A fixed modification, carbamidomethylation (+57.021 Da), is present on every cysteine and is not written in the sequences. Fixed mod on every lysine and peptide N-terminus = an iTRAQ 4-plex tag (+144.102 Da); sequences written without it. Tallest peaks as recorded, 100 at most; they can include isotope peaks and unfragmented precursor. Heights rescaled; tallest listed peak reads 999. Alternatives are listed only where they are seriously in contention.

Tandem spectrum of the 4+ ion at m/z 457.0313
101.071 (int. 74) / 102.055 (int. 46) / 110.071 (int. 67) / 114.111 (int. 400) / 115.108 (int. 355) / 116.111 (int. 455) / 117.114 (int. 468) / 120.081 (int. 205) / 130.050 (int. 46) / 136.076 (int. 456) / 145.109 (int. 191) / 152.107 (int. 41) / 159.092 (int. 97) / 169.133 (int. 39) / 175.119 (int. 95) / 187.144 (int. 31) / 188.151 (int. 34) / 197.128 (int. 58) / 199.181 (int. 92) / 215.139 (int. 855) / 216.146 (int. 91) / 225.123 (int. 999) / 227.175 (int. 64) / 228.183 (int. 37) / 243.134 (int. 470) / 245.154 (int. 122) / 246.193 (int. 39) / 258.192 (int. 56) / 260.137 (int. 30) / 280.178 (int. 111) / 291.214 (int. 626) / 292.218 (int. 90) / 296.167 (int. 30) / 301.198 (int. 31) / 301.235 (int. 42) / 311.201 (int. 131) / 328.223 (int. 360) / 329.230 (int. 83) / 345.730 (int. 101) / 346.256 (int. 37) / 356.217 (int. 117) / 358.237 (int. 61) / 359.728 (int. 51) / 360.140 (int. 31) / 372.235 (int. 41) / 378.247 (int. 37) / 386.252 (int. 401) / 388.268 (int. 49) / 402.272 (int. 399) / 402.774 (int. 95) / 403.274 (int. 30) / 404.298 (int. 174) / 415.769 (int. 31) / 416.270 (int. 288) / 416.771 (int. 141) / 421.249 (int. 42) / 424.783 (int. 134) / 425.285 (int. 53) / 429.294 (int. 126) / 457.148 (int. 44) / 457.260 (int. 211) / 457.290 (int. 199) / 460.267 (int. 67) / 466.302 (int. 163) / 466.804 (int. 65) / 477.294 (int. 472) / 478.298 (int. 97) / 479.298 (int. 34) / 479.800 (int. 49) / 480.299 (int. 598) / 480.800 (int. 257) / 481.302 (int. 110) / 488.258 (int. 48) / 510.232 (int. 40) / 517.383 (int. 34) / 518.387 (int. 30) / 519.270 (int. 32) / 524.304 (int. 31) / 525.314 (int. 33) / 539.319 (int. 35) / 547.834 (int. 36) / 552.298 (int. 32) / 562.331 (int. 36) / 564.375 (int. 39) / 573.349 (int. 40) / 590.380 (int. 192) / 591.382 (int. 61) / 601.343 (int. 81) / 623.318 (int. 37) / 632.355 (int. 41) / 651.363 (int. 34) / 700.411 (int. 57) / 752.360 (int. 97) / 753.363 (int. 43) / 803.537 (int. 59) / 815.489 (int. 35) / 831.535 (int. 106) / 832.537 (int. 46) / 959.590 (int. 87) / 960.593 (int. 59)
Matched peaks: 291.214 is y1, 477.294 is y2, 590.380 is y3, 564.375 is b2, 311.201 is b3^2+, 359.728 is b4^2+, 831.535 is b5, 416.270 is b5^2+, 959.590 is b6, 480.299 is b6^2+, 460.267 is y2-NH3, 573.349 is y3-NH3, 803.537 is a5, 101.071 is Imm-Q, 120.081 is Imm-F, 136.076 is Imm-Y, 159.092 is Imm-W, 145.109 is tag ion, 114.111 is reporter, 115.108 is reporter, 116.111 is reporter, 117.114 is reporter, 292.218 is y1 iso1, 416.771 is b5^2+ iso1, 478.298 is y2 iso1, 479.298 is y2 iso2, 480.800 is b6^2+ iso1, 481.302 is b6^2+ iso2, 591.382 is y3 iso1, 832.537 is b5 iso1, 960.593 is b6 iso1
Peptide call: FKGPIQYIIWK
Match probability: 0.99
Share of listed intensity explained: 46%
Cleavages seen: 8 of 10
Protein: E3 ubiquitin-protein ligase TRIM69 (Trim69, Q80X56)
Position in protein: 303-313
Taxon: Mus musculus
Order not fixed by the main ion series: F1-K2, Y7-I8

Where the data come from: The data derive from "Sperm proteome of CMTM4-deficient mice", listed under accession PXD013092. Material from Mus musculus was analysed. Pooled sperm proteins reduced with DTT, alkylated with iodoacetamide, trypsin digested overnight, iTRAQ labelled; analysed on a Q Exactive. Sample conditions: material: sperm; itraq mix: Cmtm4 knockout and wild type. Enzymatic digestion was performed using trypsin. The instrument in this experiment was Q Exactive.